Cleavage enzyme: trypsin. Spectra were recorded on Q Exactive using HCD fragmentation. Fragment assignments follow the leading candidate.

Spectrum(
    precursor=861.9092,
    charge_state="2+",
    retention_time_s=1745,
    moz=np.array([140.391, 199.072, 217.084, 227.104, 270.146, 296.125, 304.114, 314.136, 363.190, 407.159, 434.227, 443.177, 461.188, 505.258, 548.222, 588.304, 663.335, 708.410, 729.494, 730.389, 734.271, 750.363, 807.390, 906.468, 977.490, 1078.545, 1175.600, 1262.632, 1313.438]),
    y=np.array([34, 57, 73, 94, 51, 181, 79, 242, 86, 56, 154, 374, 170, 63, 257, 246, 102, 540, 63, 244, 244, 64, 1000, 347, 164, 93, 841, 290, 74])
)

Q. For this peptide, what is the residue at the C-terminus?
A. K, that is, lysine.

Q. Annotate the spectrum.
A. 199.07 = internal SE-H2O | 217.08 = internal SE | 227.10 = b2-H2O | 270.15 = internal PTA | 304.11 = internal SES | 314.14 = b3-H2O | 363.19 = y3 | 434.23 = y4 | 443.18 = b4-H2O | 461.19 = b4 | 505.26 = y5 | 548.22 = b5 | 588.30 = y13^2+ | 663.34 = y7 | 750.36 = y8 | 807.39 = y9 | 906.47 = y10 | 977.49 = y11 | 1078.55 = y12 | 1175.60 = y13 | 1262.63 = y14

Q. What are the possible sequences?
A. [+42.0106]-TTSESPTAVGSGTAATDK
P(correct): 99%